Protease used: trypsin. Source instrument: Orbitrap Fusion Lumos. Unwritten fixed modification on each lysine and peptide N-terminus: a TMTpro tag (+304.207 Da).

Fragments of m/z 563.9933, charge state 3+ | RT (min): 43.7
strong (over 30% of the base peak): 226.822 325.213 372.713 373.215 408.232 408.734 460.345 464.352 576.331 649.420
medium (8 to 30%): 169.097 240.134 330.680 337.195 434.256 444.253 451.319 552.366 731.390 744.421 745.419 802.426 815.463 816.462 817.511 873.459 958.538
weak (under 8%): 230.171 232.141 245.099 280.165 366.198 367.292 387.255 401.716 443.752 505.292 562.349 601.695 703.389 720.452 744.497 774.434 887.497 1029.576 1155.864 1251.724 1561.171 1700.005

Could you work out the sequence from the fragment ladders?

The precursor m/z of 563.9933 at charge 3+ translates to a neutral mass of 1688.958 Da.

We read the y series from the C-terminus, starting from water plus a proton (19.018):
y1 451.319: +432.301 = K(+304.21)
y2 552.366: +101.047 = T
y3 649.420: +97.054 = P
y4 720.452: +71.032 = A
y5 817.511: +97.059 = P
Last y ion to whole peptide (MH+): 872.45 = an open gap

The b ions, taken from the N-terminus, build up from a proton (1.007):
b1 434.256: +433.249 = E with the terminal +304.21
b ion 731.390: +297.134 = an open gap
b ion 802.426: +71.036 = A
b ion 873.459: +71.033 = A

Reading, N- to C-terminus: E{297.134}AAPAPTK (unresolved stretches are given as masses).

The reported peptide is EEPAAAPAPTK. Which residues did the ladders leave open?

EPA weighs 297.132, for the gap of 297.134.
Calculated mass 1688.959 Da; observed 1688.958 Da.

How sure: near certain, 99%
Explained peaks:
649.420,y3
325.213,y3^2
802.426,b5
731.390,b4
552.366,y2
451.319,y1
873.459,b6
434.256,b1
817.511,y5
240.134,internal PAA
720.452,y4
703.389,a4
774.434,a5